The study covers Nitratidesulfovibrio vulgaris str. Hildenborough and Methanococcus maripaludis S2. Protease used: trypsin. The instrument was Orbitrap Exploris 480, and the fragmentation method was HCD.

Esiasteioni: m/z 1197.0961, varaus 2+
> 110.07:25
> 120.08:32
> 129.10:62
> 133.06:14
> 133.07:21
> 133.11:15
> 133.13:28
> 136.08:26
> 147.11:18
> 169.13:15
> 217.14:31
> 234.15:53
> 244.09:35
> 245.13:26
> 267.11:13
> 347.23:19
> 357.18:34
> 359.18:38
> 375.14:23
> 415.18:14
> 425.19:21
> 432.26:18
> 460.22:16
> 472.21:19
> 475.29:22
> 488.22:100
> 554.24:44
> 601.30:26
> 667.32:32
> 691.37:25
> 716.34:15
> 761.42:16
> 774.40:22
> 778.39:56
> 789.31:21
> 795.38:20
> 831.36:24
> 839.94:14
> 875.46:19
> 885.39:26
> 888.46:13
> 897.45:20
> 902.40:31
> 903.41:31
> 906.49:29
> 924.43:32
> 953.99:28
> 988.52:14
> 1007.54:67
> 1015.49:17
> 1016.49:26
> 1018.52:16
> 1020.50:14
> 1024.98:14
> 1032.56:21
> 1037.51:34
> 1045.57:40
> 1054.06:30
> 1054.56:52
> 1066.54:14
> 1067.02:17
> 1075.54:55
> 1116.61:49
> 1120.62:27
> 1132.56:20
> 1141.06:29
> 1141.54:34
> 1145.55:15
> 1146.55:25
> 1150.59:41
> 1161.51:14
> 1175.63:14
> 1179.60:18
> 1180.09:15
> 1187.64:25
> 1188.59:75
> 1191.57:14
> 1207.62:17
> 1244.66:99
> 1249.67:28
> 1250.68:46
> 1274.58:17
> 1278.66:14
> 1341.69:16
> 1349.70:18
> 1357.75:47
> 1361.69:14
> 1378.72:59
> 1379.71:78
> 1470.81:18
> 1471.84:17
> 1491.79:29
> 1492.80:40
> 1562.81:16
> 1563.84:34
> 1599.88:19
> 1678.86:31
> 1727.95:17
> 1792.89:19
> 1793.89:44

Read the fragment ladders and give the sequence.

The 2+ precursor ion, m/z 1197.0961, has neutral mass 2392.178 Da.

We read the y series from the C-terminus, starting from water plus a proton (19.018):
y1 147.11: +128.09 = K
y2 234.15: +87.04 = S
y3 347.23: +113.08 = L/I
y4 475.29: +128.06 = Q
y6 691.37: +216.08 = tentatively C + L/I, or D + T, or E + S, order unknown
y7 778.39: +87.02 = S
y8 906.49: +128.10 = K
y9 1007.54: +101.05 = T
y10 1120.62: +113.08 = L/I
y11 1249.67: +129.05 = E
y12 1378.72: +129.05 = E
y13 1491.79: +113.07 = L/I
y14 1562.81: +71.02 = A
Gap between the last y ion and the whole peptide (MH+): 830.37 = a gap, not read here

Series: b; read from: N-terminus; start: a proton (1.007):
b2 245.13: +244.12 = tentatively F + P, or L/I + M, order unknown
b3 359.18: +114.05 = N
b4 488.22: +129.04 = E
b5 601.30: +113.08 = L/I
b6 716.34: +115.04 = D
b7 831.36: +115.02 = D
b8 902.40: +71.04 = A
b9 1015.49: +113.09 = L/I

Putting the steps together: <244.12>NELDDALEELTKS<216.08>QLSK. This is not a full sequence. L stands for leucine or isoleucine, which have the same mass.

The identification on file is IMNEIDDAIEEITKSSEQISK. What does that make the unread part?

The gap of 244.12 is IM, calculated 244.125.
The gap of 216.08 is SE, calculated 216.075.
Whole peptide: calculated 2392.168 Da, measured 2392.178.

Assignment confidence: confident
Assignments:
y1 147.11
y2 234.15
y3 347.23
y4 475.29
y6 691.37
y7 778.39
y8 906.49
y9 1007.54
y10 1120.62
y11 1249.67
y12 1378.72
y13 1491.79
y14 1562.81
y16 1792.89
b2 245.13
b3 359.18
b4 488.22
b5 601.30
b6 716.34
b7 831.36
b8 902.40
b9 1015.49
y1-18 129.10
y8-18 888.46
y12-17 1361.69
a2 217.14
a4 460.22
precursor-17^2 1188.59
internal NEI 357.18
internal MNE 375.14
internal IDDA 415.18
internal NEID 472.21
b8+i 903.41
y12+i 1379.71